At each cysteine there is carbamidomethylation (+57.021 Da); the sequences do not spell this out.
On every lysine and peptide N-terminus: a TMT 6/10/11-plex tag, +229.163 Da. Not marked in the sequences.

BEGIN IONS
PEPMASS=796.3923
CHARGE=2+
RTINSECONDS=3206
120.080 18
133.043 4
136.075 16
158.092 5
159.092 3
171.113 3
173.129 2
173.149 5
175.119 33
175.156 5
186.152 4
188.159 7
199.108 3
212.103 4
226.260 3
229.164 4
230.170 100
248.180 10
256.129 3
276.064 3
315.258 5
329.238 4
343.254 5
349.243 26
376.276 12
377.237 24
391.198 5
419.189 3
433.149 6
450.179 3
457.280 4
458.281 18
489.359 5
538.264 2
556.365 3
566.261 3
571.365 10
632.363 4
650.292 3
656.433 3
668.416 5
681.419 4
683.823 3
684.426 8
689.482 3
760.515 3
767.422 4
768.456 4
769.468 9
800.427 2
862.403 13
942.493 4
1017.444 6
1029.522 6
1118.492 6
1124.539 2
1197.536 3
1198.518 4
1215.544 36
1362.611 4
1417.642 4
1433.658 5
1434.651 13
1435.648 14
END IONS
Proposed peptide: FPTGYFSICDR
Confidence: high, 99%
Mods: only the fixed ones
Elemental formula: C70[13C]4H107N16[15N]O20S
Monoisotopic mass: 1590.7704 Da
Error: -0.2 ppm
Share of listed intensity explained: 58%
Bonds covered: 8 of 10
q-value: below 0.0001
Source protein: Zinc finger CCCH domain-containing protein 7A (ZC3H7A, Q8IWR0)
Protein positions: 899-909
Neutral mass: 1590.770 Da
Stretches of unproven order: Y5-F6, C9-D10
Interpreted peaks:
immonium F: 120.080
immonium C(cam): 133.043
immonium Y: 136.075
y1-NH3: 158.092
y1: 175.119
cleaved tag: 230.170
int PTG: 256.129
a1: 349.243
b1: 377.237
int PTGY: 419.189
y3-NH3: 433.149
y3: 450.179
int PTGYF: 566.261
b4: 632.363
y5: 650.292
b6: 942.493
y8: 1017.444
b7: 1029.522
y9: 1118.492
y10-H2O: 1197.536
y10-NH3: 1198.518
y10: 1215.544

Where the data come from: The origin of the sample is Homo sapiens. Sample conditions: strain: SaOS-2; material: osteosarcoma cells; tmt mix: MST4 overexpression and empty vector control, three replicates each. Protease: trypsin. Acquired on Orbitrap Fusion with HCD.